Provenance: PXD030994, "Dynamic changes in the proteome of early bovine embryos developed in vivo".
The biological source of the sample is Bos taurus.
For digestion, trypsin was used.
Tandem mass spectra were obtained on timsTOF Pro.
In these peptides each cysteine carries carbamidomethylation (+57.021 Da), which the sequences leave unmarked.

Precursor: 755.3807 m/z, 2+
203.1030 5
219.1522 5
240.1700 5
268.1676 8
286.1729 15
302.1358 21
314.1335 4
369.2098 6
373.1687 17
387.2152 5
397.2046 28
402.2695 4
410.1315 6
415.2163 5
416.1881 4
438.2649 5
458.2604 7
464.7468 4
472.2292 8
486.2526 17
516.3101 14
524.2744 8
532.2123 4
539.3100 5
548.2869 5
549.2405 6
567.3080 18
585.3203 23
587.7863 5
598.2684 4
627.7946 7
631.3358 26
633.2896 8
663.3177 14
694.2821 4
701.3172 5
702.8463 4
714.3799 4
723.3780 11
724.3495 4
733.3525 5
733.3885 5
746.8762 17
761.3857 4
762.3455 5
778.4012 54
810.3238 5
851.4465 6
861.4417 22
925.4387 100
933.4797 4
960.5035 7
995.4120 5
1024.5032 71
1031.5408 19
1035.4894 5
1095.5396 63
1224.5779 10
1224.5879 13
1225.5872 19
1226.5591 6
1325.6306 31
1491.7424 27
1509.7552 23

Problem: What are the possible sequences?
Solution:
#1 ALTEAVM(ox)FDNAIAK [very high, 99%]

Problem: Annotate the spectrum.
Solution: b_3-H2O = 268.1676, b_3 = 286.1729, b_4-H2O = 397.2046, y_4 = 402.2695, internal M(ox)FD = 410.1315, b_4 = 415.2163, a_5 = 458.2604, b_5 = 486.2526, y_5 = 516.3101, b_6-H2O = 567.3080, b_6 = 585.3203, y_6 = 631.3358, y_12++ = 663.3177, precursor-CH4SO++ = 723.3780, y_7-NH3 = 761.3857, y_7 = 778.4012, y_8-CH4SO = 861.4417, y_8 = 925.4387, y_9-CH4SO = 960.5035, y_9 = 1024.5032, y_10-CH4SO = 1031.5408, y_10 = 1095.5396, y_11 = 1224.5879, y_12 = 1325.6306, precursor = 1509.7552

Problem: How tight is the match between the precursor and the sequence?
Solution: The m/z should be 755.3845 in theory, so the error is -5.1 ppm.

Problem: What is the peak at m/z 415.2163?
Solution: That's b_4 at m/z 415.2163, in other words the first 4 residues (ALTE), charge 1+.

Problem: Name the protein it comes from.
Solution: Alkaline phosphatase (LOC100125266, A6QQR9), residues 346 to 359; the same sequence is also encoded elsewhere (other genes: 3).